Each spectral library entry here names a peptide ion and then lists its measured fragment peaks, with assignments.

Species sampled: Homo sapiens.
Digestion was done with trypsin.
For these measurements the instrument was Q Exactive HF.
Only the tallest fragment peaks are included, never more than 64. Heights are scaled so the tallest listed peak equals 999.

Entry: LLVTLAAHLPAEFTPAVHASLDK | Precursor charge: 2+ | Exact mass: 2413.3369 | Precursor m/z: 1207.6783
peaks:
204.086:78
209.103:50 <internal AH>
217.496:57
217.516:41
227.176:85 <b2>
249.124:34 <internal FT>
251.149:58 <internal HL>
283.142:35
301.115:39
310.150:35
314.207:44 <internal LVT>
322.186:65 <internal AHL>
398.208:35
409.277:42 <b4-H2O>
462.253:106 <y4>
485.277:38
494.333:47
498.329:43
522.364:43 <b5-H2O>
533.293:104 <y5>
548.377:34
565.373:45
566.398:37
569.371:87
583.382:63
593.402:53 <b6-H2O>
662.323:162
664.440:84 <b7-H2O>
670.355:191 <y6>
682.450:99 <b7>
711.368:41
769.424:70 <y7>
791.513:128 <a8>
819.508:478 <b8>
904.594:85 <a9>
932.593:640 <b9>
937.512:207 <y9>
942.035:41
944.448:41
949.565:40
950.484:49
1036.563:36
1038.560:61 <y10>
1079.570:43
1135.566:43
1185.621:86 <y11>
1199.176:49 <p-NH3++>
1209.620:51
1336.649:101
1385.707:58 <y13>
1464.749:67 <y14-H2O>
1477.839:57 <b14>
1482.755:999 <y14>
1595.849:189 <y15>
1645.964:46
1646.930:52
1702.889:69
1732.910:159 <y16>
1733.887:136
1744.990:68 <b17>
1803.944:115 <y17>
1805.979:42
1874.975:55 <y18>
1875.940:52
ID confidence: 99%

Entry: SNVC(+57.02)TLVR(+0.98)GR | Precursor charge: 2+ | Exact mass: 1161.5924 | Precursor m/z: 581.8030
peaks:
84.045:111
84.081:349
85.012:86
86.097:596 <imm L/I>
101.071:78
102.055:116
110.071:173
120.081:134
129.102:783
129.112:76 <imm R>
130.086:92
136.076:548
147.113:414
157.061:85
171.113:146
175.119:417 <y1>
185.164:103
201.123:152
202.082:999 <b2>
224.181:76
232.141:188 <y2>
237.124:103
254.150:315
272.107:171
272.159:420
284.126:114 <b3-NH3>
288.204:93
292.166:126
301.150:224 <b3>
304.129:164
310.175:578
369.123:151
371.247:78
386.213:113
389.221:440 <y3>
393.216:83
403.174:78
407.228:284
411.224:216
417.211:119
468.249:238
488.295:228 <y4>
515.284:91
523.267:91
536.317:92
545.305:88
563.318:452
573.770:130
601.378:172 <y5>
602.326:163
650.363:198
659.420:128
685.384:82
702.419:409 <y6>
706.859:188
730.386:160
778.421:265
816.402:101
819.452:161
820.444:92
862.455:505 <y7>
892.461:159
893.444:157
961.533:107 <y8>
ID confidence: 90%

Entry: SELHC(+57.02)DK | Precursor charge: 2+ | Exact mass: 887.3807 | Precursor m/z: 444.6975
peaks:
70.066:98
72.081:303
73.047:77
84.045:44 <imm E-H2O>
84.081:442 <imm K-NH3>
86.097:639 <imm L/I>
87.056:38
91.058:46
100.113:55
102.055:64 <imm E>
110.072:272 <imm H>
120.081:179
121.065:47
126.055:70
129.102:351 <y1-H2O>
130.086:215 <y1-NH3>
136.076:424
143.118:50
147.113:356 <y1>
149.045:47
150.092:49
154.050:128
159.092:42
160.076:96
167.055:74
171.076:131
171.113:49
171.150:56
175.119:68
178.086:999
189.087:507 <a2>
201.123:83
209.129:39
215.140:38
217.082:532 <b2>
244.166:37
246.182:62
251.151:81
256.093:44
262.140:40 <y2>
274.102:71
280.120:35 <y4++>
295.144:58
298.097:76
323.138:73
327.167:45
333.213:133
336.660:91 <y5++>
341.018:83
341.149:238
351.133:38
355.163:39
359.029:408
369.144:49
392.176:38 <y6-H2O++>
411.181:53 <internal LHC(+57.02)>
413.124:39 <internal HC(+57.02)D>
422.170:304 <y3>
431.135:42
448.240:55
519.277:310
559.229:266 <y4>
672.311:170 <y5>
682.340:138
ID confidence: 98%